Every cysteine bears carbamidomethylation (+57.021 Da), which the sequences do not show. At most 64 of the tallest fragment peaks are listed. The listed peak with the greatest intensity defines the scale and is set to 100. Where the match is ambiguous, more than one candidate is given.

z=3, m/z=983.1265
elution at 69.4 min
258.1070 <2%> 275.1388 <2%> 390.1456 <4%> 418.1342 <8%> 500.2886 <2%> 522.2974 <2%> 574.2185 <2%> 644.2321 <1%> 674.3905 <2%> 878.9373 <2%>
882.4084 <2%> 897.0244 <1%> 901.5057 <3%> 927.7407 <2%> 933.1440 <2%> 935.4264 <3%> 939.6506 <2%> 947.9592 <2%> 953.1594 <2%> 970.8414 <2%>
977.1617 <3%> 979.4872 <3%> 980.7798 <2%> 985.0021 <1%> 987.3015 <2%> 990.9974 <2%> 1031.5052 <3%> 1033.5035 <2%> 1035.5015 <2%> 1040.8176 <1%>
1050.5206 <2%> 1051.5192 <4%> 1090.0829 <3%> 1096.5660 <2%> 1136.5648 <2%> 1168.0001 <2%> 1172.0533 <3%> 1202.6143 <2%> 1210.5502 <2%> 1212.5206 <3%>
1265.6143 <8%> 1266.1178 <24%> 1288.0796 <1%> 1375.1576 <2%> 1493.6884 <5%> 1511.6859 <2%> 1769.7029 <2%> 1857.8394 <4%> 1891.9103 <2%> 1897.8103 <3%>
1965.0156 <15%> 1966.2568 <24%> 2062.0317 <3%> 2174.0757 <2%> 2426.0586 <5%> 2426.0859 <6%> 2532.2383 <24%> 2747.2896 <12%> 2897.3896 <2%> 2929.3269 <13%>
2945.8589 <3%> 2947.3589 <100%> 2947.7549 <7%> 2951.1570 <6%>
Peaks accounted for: 2947.36 [parent], 2747.29 [y_24], 418.13 [b_4], 1265.61 [y_22^2], 2426.09 [b_22], 390.15 [a_4], 979.49 [y_8], 2062.03 [y_18], 1031.51 [y_18^2], 258.11 [b_3], 1050.52 [y_9], 1033.50 [y_9-NH3], 522.30 [y_4], 1210.55 [y_10], 1891.91 [y_16], 644.23 [b_6]
Proposed peptide: AEGCPEELAVHLGFNLCAEEQAFLSR
Probability: 90%
Other candidates: none close
Modifications: only the fixed ones
Molecular formula: C127H195N35O42S2
Protein's organism: Homo sapiens
Precursor neutral mass: 2946.358 Da

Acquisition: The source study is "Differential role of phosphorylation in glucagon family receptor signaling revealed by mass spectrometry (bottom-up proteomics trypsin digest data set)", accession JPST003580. The origin of the sample is Homo sapiens. Experimental condition: strain: FreeStyle 293-F; material: cells; treatment: vehicle (DMSO); time: 10 min. Protein digestion was performed with trypsin.